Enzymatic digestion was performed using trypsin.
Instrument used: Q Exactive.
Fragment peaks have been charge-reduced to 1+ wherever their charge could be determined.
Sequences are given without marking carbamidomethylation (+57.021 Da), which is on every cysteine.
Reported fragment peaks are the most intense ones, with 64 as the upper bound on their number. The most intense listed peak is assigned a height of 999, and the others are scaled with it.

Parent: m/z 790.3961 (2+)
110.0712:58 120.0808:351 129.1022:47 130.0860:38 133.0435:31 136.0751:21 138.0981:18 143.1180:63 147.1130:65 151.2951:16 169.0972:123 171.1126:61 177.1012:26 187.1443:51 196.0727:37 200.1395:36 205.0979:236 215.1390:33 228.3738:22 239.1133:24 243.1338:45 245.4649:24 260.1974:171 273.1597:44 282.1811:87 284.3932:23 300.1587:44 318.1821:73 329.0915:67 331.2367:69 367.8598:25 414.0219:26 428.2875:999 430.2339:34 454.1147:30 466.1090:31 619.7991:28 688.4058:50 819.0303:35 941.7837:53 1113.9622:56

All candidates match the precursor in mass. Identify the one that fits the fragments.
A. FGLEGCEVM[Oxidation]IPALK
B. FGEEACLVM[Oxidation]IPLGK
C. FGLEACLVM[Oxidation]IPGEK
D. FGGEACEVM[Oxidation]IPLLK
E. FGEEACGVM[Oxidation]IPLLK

FGLEGCEVM[Oxidation]IPALK, candidate A.

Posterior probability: 0.99
Matched peaks: y4 = 428.2875, imm F = 120.0808, b2 = 205.0979, y2 = 260.1974, int. PA = 169.0972, int. IPA = 282.1811, b3 = 318.1821, y3 = 331.2367, y1 = 147.1130, int. GL-CO = 143.1180, int. GL = 171.1126, y6 = 688.4058, y1-H2O = 129.1022, int. LE = 243.1338, int. GLE = 300.1587, y1-NH3 = 130.0860, int. LE-CO = 215.1390, imm C(cam) = 133.0435, a2 = 177.1012